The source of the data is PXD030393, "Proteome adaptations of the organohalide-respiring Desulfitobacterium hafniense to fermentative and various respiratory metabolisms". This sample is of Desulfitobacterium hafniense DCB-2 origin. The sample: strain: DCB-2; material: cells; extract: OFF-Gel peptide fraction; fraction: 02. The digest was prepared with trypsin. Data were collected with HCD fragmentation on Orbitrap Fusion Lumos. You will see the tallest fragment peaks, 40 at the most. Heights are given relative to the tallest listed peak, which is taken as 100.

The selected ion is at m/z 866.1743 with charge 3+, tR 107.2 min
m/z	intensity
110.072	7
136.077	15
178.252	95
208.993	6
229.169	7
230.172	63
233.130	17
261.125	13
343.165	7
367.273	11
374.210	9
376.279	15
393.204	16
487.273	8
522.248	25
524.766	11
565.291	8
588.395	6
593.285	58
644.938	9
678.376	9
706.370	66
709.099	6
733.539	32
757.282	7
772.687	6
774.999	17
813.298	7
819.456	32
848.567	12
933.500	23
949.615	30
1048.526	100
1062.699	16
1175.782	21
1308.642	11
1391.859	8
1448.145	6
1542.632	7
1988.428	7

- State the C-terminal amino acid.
  K = lysine.

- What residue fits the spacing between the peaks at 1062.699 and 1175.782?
  gap=113.083; residue=leucine or isoleucine (L/I); residue mass=113.084

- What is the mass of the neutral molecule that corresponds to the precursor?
  Result 2595.501 Da; calc: (m/z − 1.00728) × 3.

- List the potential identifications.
  [TMT6plex]-M[Dioxidation]EAILNDPYILITDK[TMT6plex]K[TMT6plex], high

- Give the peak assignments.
  immonium Y 136.077 | whole tag 230.172 | internal PY-CO 233.130 | internal PY 261.125 | internal LND 343.165 | y2²⁺ 367.273 | internal PYI 374.210 | y1 376.279 | b1 393.204 | b2 522.248 | a3 565.291 | y6²⁺ 588.395 | b3 593.285 | y7²⁺ 644.938 | a4 678.376 | b4 706.370 | y2 733.539 | y9²⁺ 774.999 | b5 819.456 | y3 848.567 | b6 933.500 | y4 949.615 | b7 1048.526 | y5 1062.699 | y6 1175.782 | b9 1308.642

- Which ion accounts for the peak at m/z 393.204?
  The peak at m/z 393.204 comes from b1, that is, the first residue (M), charge 1+.

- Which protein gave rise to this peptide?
  Chaperonin GroEL (groEL, B8FNT7), residues 209 to 224.

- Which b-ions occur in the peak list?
  b1, b2, b3, b4, b5, b6, b7 and b9.